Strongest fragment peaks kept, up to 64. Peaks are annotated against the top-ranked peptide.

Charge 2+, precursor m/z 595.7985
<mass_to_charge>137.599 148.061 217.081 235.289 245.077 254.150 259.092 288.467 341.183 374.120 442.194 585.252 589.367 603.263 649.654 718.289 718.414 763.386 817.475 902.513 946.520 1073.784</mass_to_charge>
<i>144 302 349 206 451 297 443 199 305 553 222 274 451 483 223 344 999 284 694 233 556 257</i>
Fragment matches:
* 589.37 = y(5)
* 718.41 = y(6) +E
* 817.48 = y(7) +V
* 946.52 = y(8) +E
* 245.08 = b(2) +DE
* 374.12 = b(3) +E
* 217.08 = a(2)
* 259.09 = internal EE
Top hit: DEEVESLTLR, 0.90
Precursor mass error: -0.2 ppm
Backbone bonds with an ion: 4 of 9
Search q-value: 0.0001
Protein's organism: Ferrimicrobium acidiphilum
Observed mass: 1189.582 Da
Order not fixed by the main ion series: D1-E2, S6-R10

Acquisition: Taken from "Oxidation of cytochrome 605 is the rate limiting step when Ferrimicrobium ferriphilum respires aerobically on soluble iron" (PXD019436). The sample material stems from Ferrimicrobium acidiphilum DSM 19497. Experimental condition: strain: DSM 19497; material: cells. Proteolysis was carried out with trypsin. Setup: Orbitrap Fusion, HCD.